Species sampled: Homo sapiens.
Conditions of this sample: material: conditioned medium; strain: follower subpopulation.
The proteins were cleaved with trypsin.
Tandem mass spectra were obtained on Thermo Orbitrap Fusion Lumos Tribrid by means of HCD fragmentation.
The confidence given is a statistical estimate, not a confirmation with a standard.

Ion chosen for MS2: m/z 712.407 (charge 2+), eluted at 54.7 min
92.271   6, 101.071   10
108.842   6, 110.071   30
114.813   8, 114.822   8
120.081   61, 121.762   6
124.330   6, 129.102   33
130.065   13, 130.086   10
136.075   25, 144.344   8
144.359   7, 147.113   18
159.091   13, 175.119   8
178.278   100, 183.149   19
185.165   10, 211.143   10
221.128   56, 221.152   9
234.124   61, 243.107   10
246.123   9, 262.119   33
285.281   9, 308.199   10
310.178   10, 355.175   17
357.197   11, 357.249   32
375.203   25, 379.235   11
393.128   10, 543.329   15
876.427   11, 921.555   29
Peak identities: y1 (147.11) | y3 (357.25) | y4 (543.33) | y8 (921.56) | b2 (262.12) | b3 (375.20) | y1-H2O (129.10) | y1-NH3 (130.09) | a2 (234.12) | internal-PLP (308.20) | internal-PAW (355.18) | internal-PLPA (379.24) | imm. Q (101.07) | imm. F (120.08) | imm. W (159.09)
Peptide: NFLQPLPAWPIK, almost certain, 99%
Formula: C71H106N16O15
Bonds covered: 6 of 11
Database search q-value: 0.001
From protein: Lysosomal Pro-X carboxypeptidase (PRCP, P42785)
Location: 296-307
Protein's organism: Homo sapiens
Neutral mass: 1422.799 Da